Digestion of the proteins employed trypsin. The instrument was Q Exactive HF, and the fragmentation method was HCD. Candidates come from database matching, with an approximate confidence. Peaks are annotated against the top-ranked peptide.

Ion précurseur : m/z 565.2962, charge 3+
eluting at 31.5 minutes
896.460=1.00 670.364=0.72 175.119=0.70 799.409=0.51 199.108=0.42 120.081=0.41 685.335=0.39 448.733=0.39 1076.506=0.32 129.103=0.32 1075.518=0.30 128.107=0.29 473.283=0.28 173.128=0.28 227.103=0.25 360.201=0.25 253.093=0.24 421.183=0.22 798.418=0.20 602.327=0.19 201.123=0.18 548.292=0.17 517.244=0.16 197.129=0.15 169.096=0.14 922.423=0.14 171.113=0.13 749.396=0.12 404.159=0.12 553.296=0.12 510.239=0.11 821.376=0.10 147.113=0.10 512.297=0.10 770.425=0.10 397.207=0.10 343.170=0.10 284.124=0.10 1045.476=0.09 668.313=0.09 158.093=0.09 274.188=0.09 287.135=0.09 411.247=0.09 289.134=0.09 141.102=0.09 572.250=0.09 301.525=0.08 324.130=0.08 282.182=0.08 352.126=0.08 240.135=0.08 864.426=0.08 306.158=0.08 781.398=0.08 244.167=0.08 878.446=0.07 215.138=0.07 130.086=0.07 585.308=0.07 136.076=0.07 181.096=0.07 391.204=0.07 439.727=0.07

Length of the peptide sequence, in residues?
The peptide is 15 residues long.

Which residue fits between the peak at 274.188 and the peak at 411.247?
gap=137.059; residue=histidine (H); residue mass=137.059

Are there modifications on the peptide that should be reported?
Yes, record carbamidomethylation on C1.

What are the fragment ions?
mz,ion
175.119,y1 +R
274.188,y2 +V
411.247,y3 +H
512.297,y4 +T
670.364,y6 +GT
799.409,y7 +E
896.460,y8 +P
448.733,y8²⁺
289.134,b2 +C(+57.02)K
404.159,b3 +D
517.244,b4 +L
685.335,b6 +PA
343.170,b6²⁺
798.418,b7 +L
158.093,y1-NH3
668.313,b6-NH3
781.398,b7-NH3
391.204,b7-NH3²⁺
878.446,b8-NH3
439.727,b8-NH3²⁺
770.425,a7
141.102,internal PA-CO
169.096,internal PA
199.108,internal PE-CO
227.103,internal PE
282.182,internal LPA
284.124,internal PEG
397.207,internal DLPA

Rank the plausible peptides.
{"C(+57.02)KDLPALPEGTTHVR": "confident"}

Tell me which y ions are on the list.
y1, y2, y3, y4, y6, y7 and y8.

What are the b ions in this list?
b2, b3, b4, b6 and b7.

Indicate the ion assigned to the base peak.
The signal at m/z 896.460 corresponds to y8, namely the last 8 residues (PEGTTHVR), charge 1+.